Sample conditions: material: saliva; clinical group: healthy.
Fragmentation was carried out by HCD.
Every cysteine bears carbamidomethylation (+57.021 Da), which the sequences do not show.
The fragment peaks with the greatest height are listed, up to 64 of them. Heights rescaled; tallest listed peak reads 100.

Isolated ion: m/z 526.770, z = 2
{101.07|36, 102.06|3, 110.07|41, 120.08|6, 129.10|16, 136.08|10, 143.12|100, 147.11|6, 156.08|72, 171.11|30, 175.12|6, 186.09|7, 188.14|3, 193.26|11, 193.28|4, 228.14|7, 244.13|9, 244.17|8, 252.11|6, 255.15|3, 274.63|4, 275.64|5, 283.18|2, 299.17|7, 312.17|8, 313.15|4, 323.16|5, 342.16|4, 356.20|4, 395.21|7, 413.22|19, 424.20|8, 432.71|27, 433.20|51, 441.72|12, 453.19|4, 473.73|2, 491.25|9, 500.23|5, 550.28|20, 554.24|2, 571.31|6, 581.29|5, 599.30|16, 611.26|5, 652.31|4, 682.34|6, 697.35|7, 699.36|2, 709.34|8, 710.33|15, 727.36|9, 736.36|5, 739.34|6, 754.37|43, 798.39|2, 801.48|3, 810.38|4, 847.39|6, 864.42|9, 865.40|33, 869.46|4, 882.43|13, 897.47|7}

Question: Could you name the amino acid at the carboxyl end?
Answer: H, histidine.

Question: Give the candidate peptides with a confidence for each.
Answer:
1. AVQGFHTGVH [0.99]

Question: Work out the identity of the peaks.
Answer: 143.12 (a2+), 156.08 (y1+), 433.20 (y8-NH3++), 754.37 (y7+), 110.07 (H immonium), 101.07 (Q immonium), 865.40 (y8-NH3+), 171.11 (b2+), 432.71 (y8-H2O++), 550.28 (y5+), 413.22 (y4+), 882.43 (y8+), 441.72 (y8++), 864.42 (y8-H2O+), 491.25 (y9++), 312.17 (y3+), 697.35 (y6+), 395.21 (y4-H2O+), 897.47 (b9+), 186.09 (internal QG), 228.14 (internal VQ), 299.17 (b3+), 120.08 (F immonium), 275.64 (y5++), 736.36 (y7-H2O+), 869.46 (a9+), 356.20 (b4+), 342.16 (internal GFH), 255.15 (y2+), 798.39 (b8+)

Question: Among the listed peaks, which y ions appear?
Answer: y1, y2, y3, y4, y5, y6, y7, y8 and y9.

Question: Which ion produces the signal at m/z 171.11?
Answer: m/z 171.11: b2+, the first 2 residues (AV), charge 1+.

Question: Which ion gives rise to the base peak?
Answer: m/z 143.12 is labelled a2+, which refers to the first 2 residues (AV), charge 1+, minus CO.

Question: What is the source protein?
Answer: Suprabasin (SBSN, Q6UWP8), residues 476 to 485.